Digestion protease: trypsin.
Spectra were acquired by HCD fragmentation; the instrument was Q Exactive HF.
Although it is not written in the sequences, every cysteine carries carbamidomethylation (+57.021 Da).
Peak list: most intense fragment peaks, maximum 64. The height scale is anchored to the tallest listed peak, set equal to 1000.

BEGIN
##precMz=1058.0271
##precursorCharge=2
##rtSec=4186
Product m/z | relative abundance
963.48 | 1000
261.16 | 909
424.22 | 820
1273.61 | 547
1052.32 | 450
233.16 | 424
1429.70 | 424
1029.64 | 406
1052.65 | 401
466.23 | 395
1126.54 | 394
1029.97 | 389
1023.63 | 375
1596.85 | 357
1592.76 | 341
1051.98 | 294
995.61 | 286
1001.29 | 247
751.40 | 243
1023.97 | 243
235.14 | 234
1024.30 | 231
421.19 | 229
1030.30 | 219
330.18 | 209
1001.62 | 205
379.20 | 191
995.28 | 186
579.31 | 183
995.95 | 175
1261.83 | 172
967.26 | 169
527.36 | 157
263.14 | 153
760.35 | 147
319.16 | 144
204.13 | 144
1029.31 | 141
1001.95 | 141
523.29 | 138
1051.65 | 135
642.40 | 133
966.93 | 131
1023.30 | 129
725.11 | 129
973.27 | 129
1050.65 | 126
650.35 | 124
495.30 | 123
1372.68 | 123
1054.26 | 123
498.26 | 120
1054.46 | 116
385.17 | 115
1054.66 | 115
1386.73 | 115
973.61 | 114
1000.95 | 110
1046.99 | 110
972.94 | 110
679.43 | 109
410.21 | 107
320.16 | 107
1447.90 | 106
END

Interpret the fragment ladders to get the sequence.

A precursor at m/z 1058.0271 with charge 2+ means a neutral mass of 2114.040 Da.

y series, read from the C-terminus, beginning at water plus a proton (19.018):
y2 204.13: +185.11 = a mass that would fit G + K
y3 319.16: +115.03 = D
y4 466.23: +147.07 = F
y5 579.31: +113.08 = L/I
y6 650.35: +71.04 = A
y7 751.40: +101.05 = T
y9 963.48: +212.08 = a mass that would fit D + P
y10 1126.54: +163.06 = Y
y11 1273.61: +147.07 = F
y12 1372.68: +99.07 = V
y13 1429.70: +57.02 = G
y14 1592.76: +163.06 = Y
The whole peptide (MH+) lies 522.29 above the last y ion, matching a gap (residues unknown)

Take a proton (1.007) as the start and read the b series from the N-terminus:
b2 261.16: +260.15 = a mass that would fit F + L/I
b3 424.22: +163.06 = Y
b4 523.29: +99.07 = V

That gives [260.15 Da]YVYGVFY[212.08 Da]TALFD[185.11 Da]; these steps do not settle the rest. L stands for leucine or isoleucine, which have the same mass.

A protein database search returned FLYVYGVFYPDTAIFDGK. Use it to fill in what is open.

260.15 Da is FL, whose residues add up to 260.152.
212.08 Da is PD, whose residues add up to 212.080.
185.11 Da is GK, whose residues add up to 185.116.
Calculated mass 2114.040 Da; observed 2114.040 Da.

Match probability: 99%
Fragment ions:
mz,ion
204.13,y2+
233.16,a2+
235.14,int. YV-CO
261.16,b2+
263.14,int. YV
319.16,y3+
320.16,int. VYG
385.17,int. PDTA
410.21,int. VFY
424.22,b3+
466.23,y4+
495.30,a4+
498.26,int. PDTAI
523.29,b4+
579.31,y5+
650.35,y6+
751.40,y7+
963.48,y9+
1126.54,y10+
1273.61,y11+
1372.68,y12+
1429.70,y13+
1592.76,y14+